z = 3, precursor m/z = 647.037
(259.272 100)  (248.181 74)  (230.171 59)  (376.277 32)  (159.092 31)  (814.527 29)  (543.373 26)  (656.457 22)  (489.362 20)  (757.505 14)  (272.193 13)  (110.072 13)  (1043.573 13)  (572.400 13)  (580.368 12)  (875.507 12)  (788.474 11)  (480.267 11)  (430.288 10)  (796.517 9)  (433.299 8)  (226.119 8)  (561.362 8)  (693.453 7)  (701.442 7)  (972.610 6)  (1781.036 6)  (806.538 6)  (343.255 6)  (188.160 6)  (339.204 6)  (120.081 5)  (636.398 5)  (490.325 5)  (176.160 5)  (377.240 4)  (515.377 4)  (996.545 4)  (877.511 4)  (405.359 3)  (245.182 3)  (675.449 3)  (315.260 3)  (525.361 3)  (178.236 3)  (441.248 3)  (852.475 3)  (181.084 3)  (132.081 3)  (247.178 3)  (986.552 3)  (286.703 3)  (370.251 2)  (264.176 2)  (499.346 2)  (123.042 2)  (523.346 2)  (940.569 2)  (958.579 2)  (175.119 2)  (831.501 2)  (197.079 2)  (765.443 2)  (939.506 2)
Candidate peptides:
#1 (+229.16)-ISLITGWSSEM(+15.99)LK(+229.16) [high]
Mods: a TMT 6/10/11-plex tag on the N-terminus, oxidation on M11 and a TMT 6/10/11-plex tag on K13 | Formula: C82[13C]8H149N17[15N]2O25S | Explained intensity: 47% | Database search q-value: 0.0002 | Protein match: Uncharacterized HTH-type transcriptional regulator YkuM (ykuM, O34827) | Location: 122-134 | Neutral mass: 1938.089 Da | Stretches of unproven order: none
Peak identities:
(259.272 100)[unknown]  (248.181 74)[unknown]  (230.171 59)[whole tag]  (376.277 32)[y1]  (159.092 31)[W immonium]  (814.527 29)[b6]  (543.373 26)[b3]  (656.457 22)[b4]  (489.362 20)[y2]  (757.505 14)[b5]  (272.193 13)[unknown]  (110.072 13)[unknown]  (1043.573 13)[unknown]  (572.400 13)[y3-CH4SO]  (580.368 12)[unknown]  (875.507 12)[y6-CH4SO]  (788.474 11)[y5-CH4SO]  (480.267 11)[unknown]  (430.288 10)[b2]  (796.517 9)[b6-H2O]  (433.299 8)[unknown]  (226.119 8)[unknown]  (561.362 8)[unknown]  (693.453 7)[unknown]  (701.442 7)[y4-CH4SO]  (972.610 6)[unknown]  (1781.036 6)[unknown]  (806.538 6)[unknown]  (343.255 6)[b1]  (188.160 6)[unknown]  (339.204 6)[unknown]  (120.081 5)[unknown]  (636.398 5)[y3]  (490.325 5)[unknown]  (176.160 5)[unknown]  (377.240 4)[unknown]  (515.377 4)[a3]  (996.545 4)[unknown]  (877.511 4)[unknown]  (405.359 3)[unknown]  (245.182 3)[y2^2]  (675.449 3)[unknown]  (315.260 3)[a1]  (525.361 3)[b3-H2O]  (178.236 3)[unknown]  (441.248 3)[unknown]  (852.475 3)[y5]  (181.084 3)[unknown]  (132.081 3)[unknown]  (247.178 3)[unknown]  (986.552 3)[unknown]  (286.703 3)[unknown]  (370.251 2)[unknown]  (264.176 2)[unknown]  (499.346 2)[unknown]  (123.042 2)[unknown]  (523.346 2)[unknown]  (940.569 2)[unknown]  (958.579 2)[unknown]  (175.119 2)[unknown]  (831.501 2)[unknown]  (197.079 2)[unknown]  (765.443 2)[y4]  (939.506 2)[y6]

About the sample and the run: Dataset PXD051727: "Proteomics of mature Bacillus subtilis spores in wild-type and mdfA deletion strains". This one is from Bacillus subtilis PY79. Recorded for this sample: strain: PY79; material: mature spores; extract: high pH reversed-phase peptide fraction; fraction: 8. Proteolytic enzyme: trypsin. Tandem mass spectra were obtained on Orbitrap Fusion.